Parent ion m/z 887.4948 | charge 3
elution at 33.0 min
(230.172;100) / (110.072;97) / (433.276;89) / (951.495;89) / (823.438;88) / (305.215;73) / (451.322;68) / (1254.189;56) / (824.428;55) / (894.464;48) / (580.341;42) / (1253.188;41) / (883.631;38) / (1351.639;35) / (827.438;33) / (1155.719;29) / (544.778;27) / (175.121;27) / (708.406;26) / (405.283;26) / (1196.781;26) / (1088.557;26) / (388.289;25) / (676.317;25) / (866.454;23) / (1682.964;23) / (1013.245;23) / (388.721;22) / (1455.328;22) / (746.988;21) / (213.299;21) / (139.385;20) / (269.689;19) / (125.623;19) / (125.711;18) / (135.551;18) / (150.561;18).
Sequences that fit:
1. (tmtpro)-QFQDAGHFDAENIK(tmtpro)K(tmtpro) (confident)
Modifications: a TMTpro tag on the N-terminus, a TMTpro tag on K14 and a TMTpro tag on K15; Elemental formula: C101[13C]21H189N25[15N]6O34; Precursor mass error: +3.2 ppm; Bonds covered: 9 of 14; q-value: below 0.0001; Order not shown by the fragments: F8-I13
Labelled peaks:
(230.172;100) [unknown] / (110.072;97) [imm. H] / (433.276;89) [b1] / (951.495;89) [b6] / (823.438;88) [b4] / (305.215;73) [cleaved tag] / (451.322;68) [y1] / (1254.189;56) [unknown] / (824.428;55) [unknown] / (894.464;48) [b5] / (580.341;42) [b2] / (1253.188;41) [unknown] / (883.631;38) [y2] / (1351.639;35) [unknown] / (827.438;33) [unknown] / (1155.719;29) [unknown] / (544.778;27) [b7++] / (175.121;27) [unknown] / (708.406;26) [b3] / (405.283;26) [a1] / (1196.781;26) [unknown] / (1088.557;26) [b7] / (388.289;25) [unknown] / (676.317;25) [unknown] / (866.454;23) [unknown] / (1682.964;23) [unknown] / (1013.245;23) [unknown] / (388.721;22) [unknown] / (1455.328;22) [unknown] / (746.988;21) [unknown] / (213.299;21) [unknown] / (139.385;20) [unknown] / (269.689;19) [unknown] / (125.623;19) [unknown] / (125.711;18) [unknown] / (135.551;18) [unknown] / (150.561;18) [unknown].

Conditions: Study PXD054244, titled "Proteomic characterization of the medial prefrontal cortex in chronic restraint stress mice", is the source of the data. Origin (species): Mus musculus. Proteins were digested with trypsin. Acquired on Orbitrap Fusion Lumos.